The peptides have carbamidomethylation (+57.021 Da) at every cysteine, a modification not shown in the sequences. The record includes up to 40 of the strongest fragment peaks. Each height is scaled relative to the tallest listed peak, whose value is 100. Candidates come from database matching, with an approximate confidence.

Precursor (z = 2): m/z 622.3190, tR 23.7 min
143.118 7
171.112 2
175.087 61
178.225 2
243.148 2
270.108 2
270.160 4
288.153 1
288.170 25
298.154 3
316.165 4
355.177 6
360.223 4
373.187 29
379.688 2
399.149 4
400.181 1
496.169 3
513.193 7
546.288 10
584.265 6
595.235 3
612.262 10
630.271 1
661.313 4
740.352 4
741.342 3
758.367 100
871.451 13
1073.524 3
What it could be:
- GIW[Oxidation]IPDGENVK [90%]
Precursor error: -0.8 ppm; Backbone bonds with an ion: 6 of 10; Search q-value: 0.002; Protein match: Receptor tyrosine-protein kinase erbB-2 (ERBB2, P04626); Species: Homo sapiens; Neutral mass: 1242.623 Da
Identified fragments: y7 758.367, b3 373.187, int. IW[Oxidation]-CO 288.170, y8 871.451, int. PDGENV 612.262, y5 546.288, int. PDGEN 513.193, a2 143.118, b3-H2O 355.177, y3 360.223, y6 661.313, int. PDGE 399.149, y7-H2O 740.352, int. IW[Oxidation] 316.165, y7-NH3 741.342, y9 1073.524, b2 171.112, y7^2+ 379.688, int. PDG 270.108, int. GENV 400.181

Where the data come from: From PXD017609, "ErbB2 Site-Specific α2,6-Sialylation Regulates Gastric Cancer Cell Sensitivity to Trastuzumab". The sample material stems from Homo sapiens. The study maps site-specific N-glycosylation of the ErbB2 receptor in gastric cancer cells and asks how ST6Gal1-mediated alpha2,6-sialylation affects trastuzumab sensitivity. ErbB2 was immunoprecipitated from NCI-N87 wild-type and three CRISPR ST6GAL1 knockout clones (two biological replicates), gel-purified and analysed by glycoproteomics. The peptides result from digestion with trypsin. Instrument: Orbitrap Fusion (fragmentation by HCD).